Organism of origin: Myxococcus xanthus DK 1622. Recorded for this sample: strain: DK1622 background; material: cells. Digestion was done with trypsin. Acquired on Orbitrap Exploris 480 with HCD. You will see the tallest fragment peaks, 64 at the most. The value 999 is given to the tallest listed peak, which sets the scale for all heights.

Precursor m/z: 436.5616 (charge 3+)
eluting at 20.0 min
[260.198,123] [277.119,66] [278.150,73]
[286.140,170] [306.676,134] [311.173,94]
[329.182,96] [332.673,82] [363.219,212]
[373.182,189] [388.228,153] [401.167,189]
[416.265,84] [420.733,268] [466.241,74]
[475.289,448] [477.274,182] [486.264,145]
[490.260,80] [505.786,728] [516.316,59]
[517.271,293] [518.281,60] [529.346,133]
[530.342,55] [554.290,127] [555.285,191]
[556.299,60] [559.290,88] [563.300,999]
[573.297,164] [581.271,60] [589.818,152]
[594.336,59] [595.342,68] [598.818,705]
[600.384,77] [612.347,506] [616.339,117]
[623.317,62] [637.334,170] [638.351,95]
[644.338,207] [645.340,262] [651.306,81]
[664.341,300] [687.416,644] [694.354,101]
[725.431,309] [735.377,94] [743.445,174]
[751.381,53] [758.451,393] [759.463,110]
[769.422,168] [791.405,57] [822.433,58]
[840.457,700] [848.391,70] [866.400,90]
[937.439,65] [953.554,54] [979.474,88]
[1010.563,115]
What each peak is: [(388.228, "y3"), (517.271, "y4"), (664.341, "y5"), (332.673, "y5++"), (735.377, "y6"), (373.182, "b3"), (486.264, "b4"), (573.297, "b5"), (644.338, "b6"), (791.405, "b7"), (555.285, "b5-H2O"), (278.150, "b5-H2O++"), (616.339, "a6")]
Putative IDs:
- RTDLSAFENVR [99%]
Modifications: none
Error: +0.0 ppm
Share of listed intensity explained: 17%
Bonds covered: 6 of 10
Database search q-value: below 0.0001
From protein: DNA gyrase subunit A (gyrA, Q1DE91)
Organism: Myxococcus xanthus
Residues the ladder does not order: R1-D3, N9-R11
Likely also present: LADGLDLHSQIK (3+, m/z 437.24): y2 260.198, y4 475.289, y5 612.347, y6 725.431, y7 840.457, y9 1010.563